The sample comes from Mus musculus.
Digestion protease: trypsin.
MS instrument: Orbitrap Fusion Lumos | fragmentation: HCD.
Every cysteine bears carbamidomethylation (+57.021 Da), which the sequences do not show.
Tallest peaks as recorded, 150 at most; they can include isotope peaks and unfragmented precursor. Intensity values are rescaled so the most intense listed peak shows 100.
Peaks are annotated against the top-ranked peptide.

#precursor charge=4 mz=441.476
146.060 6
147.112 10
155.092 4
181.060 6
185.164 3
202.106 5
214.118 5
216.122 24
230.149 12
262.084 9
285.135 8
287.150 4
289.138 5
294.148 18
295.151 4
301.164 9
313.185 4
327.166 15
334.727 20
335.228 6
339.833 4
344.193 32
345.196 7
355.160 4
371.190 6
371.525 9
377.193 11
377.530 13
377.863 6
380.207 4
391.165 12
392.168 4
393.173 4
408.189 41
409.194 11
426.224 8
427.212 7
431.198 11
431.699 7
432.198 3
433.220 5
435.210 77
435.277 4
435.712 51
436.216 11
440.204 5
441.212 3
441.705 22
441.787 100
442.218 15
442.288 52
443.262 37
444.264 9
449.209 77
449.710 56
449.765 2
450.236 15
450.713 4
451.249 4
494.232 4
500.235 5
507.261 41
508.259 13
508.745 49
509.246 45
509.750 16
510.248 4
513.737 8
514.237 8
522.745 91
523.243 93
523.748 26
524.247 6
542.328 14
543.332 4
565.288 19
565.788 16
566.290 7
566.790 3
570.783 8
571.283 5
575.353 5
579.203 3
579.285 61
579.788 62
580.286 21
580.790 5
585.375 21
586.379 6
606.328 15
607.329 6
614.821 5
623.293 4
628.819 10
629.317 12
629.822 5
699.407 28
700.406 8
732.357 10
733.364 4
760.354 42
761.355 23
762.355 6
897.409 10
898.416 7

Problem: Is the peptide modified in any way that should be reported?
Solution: Yes, specifically oxidation to kynurenine on W4 and oxidation on M12.

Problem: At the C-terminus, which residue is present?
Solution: That is lysine (K).

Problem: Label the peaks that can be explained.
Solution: 523.243 = b7^2+ M+1; 522.745 = b7^2+; 449.209 = b6^2+; 579.788 = b8^2+ M+1; 579.285 = b8^2+; 449.710 = b6^2+ M+1; 760.354 = b5; 507.261 = y4; 408.189 = y3; 443.262 = y4-CH4SO; 344.193 = y3-CH4SO; 523.748 = b7^2+ M+2; 761.355 = b5 M+1; 580.286 = b8^2+ M+2; 294.148 = y2; 606.328 = y5; 542.328 = y5-CH4SO; 508.259 = y4 M+1; 629.317 = b9^2+ M+1; 230.149 = y2-CH4SO; 391.165 = y3-NH3; 409.194 = y3 M+1; 732.357 = a5; 897.409 = b6; 147.112 = y1; 628.819 = b9^2+; 444.264 = y4-CH4SO M+1; 513.737 = b7-H2O^2+; 514.237 = b7-H2O^2+ M+1; 898.416 = b6 M+1; 345.196 = y3-CH4SO M+1; 762.355 = b5 M+2; 524.247 = b7^2+ M+3; 607.329 = y5 M+1; 433.220 = b3; 629.822 = b9^2+ M+2; 580.790 = b8^2+ M+3; 287.150 = b2-NH3; 733.364 = a5 M+1; 543.332 = y5-CH4SO M+1; 313.185 = internal-VVN; 623.293 = b4; 392.168 = y3-NH3 M+1; 295.151 = y2 M+1

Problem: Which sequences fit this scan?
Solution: FREW[+3.9949]HHFLVVNM[+15.9949]K - good, 90%

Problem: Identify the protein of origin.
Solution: Phosphatidylethanolamine-binding protein 1 (Pebp1, P70296), residues 81 to 93.

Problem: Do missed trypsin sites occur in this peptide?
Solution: 1 skipped, after R2.